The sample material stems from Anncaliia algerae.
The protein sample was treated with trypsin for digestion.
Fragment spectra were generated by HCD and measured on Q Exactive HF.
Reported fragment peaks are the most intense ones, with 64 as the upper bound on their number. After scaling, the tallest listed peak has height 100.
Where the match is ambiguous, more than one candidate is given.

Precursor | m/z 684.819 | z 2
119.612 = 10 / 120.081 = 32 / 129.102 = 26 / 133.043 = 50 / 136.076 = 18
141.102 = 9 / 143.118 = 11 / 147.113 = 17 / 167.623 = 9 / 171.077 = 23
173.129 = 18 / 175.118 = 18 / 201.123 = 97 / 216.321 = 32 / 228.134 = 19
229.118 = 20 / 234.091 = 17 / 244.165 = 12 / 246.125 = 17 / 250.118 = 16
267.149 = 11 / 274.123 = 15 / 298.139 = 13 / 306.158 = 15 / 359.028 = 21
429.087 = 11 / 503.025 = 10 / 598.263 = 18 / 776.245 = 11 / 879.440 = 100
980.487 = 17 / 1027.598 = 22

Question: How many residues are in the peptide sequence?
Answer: The peptide is 11 residues long.

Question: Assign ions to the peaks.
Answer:
133.043	imm C(cam)
136.076	imm Y
175.118	y1
201.123	a2
229.118	b2
246.125	int IC(cam)-CO
274.123	int IC(cam)
306.158	y2
598.263	y4
879.440	y7
980.487	y8

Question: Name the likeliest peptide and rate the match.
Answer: DIC(cam)TPAIYEMR - secure, 99%

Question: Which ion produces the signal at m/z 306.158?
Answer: For m/z 306.158, the assignment is y2: the last 2 residues (MR), charge 1+.

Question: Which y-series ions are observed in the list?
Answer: y1, y2, y4, y7 and y8.

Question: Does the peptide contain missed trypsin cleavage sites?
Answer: No, none.

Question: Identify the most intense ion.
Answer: The peak at m/z 879.440 is y7: the last 7 residues (PAIYEMR), charge 1+.